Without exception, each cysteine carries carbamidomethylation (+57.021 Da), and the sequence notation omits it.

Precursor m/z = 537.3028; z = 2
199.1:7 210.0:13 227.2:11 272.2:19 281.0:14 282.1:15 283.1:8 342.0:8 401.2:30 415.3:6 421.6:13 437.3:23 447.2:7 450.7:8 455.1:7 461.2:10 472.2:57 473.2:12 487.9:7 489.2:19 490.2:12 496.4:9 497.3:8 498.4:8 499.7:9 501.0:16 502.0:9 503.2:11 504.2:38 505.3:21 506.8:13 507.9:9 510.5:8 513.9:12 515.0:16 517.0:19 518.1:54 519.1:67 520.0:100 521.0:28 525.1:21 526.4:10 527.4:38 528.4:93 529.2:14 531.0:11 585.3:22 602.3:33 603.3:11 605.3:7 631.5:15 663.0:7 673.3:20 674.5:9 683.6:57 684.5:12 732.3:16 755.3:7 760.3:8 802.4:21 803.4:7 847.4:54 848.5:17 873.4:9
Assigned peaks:
| m/z | ion |
|---|---|
| 272.2 | y2 +PR |
| 401.2 | y3 +E |
| 472.2 | y4 +A |
| 585.3 | y5 +I |
| 732.3 | y6 +F |
| 847.4 | y7 +D |
| 227.2 | b2 +LL |
| 489.2 | b4 +DF |
| 602.3 | b5 +I |
| 673.3 | b6 +A |
| 802.4 | b7 +E |
| 415.3 | y7-H2O 2+ |
| 199.1 | a2 |
| 461.2 | a4 |
| 528.4 | precursor-H2O 2+ |
| 473.2 | y4 M+1 |
| 603.3 | b5 M+1 |
| 674.5 | b6 M+1 |
| 803.4 | b7 M+1 |
| 848.5 | y7 M+1 |
Assignment: LLDFIAEPR - 0.99
Mass error: -0.6 ppm; Bonds covered: 6 of 8; Measured neutral mass: 1072.591 Da; Residues the ladder does not order: P8-R9

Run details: The digesting enzyme was trypsin. Frag. method: CID. Fragment masses are of low resolution, good to about 0.5 m/z.